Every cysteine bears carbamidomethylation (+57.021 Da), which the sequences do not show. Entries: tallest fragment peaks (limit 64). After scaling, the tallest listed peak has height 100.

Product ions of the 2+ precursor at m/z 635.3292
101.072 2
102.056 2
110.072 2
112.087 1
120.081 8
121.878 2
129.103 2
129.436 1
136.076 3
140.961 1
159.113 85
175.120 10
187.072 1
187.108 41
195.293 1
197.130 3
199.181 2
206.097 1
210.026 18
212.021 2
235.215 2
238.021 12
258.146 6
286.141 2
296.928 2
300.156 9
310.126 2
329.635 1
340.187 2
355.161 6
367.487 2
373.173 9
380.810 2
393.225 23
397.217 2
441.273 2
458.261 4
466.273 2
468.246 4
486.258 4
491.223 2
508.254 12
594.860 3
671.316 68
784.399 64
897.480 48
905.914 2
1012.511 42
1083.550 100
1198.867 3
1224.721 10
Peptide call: SVADLIYDFAR (very strong, 99%)
Modified residues: none
Molecular formula: C58H88N14O18
Matched intensity: 86%
Bond coverage: 8 of 10
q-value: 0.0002
Observed mass: 1268.644 Da
Order not fixed by the main ion series: S1-V2, F9-A10
Peaks accounted for:
y1 175.120
y3 393.225
y4 508.254
y5 671.316
y6 784.399
y7 897.480
y8 1012.511
y9 1083.550
b2 187.108
b3 258.146
b4 373.173
b5 486.258
y4-NH3 491.223
b4-H2O 355.161
b5-H2O 468.246
a2 159.113
a5 458.261
internal-AD 187.072
internal-VAD 286.141
internal-ADL 300.156
R-NH3 immonium 112.087
F immonium 120.081
Y immonium 136.076

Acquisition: The sample comes from Acanthamoeba castellanii str. Neff. Proteomic identification of cyst wall proteins of Acanthamoeba castellanii from purified mature cyst walls. Biological replicates were digested in solution or in gel with trypsin or chymotrypsin and analysed by LC-MS/MS to identify lectin families. The sample: strain: Neff; material: purified mature cyst walls. Protease: trypsin.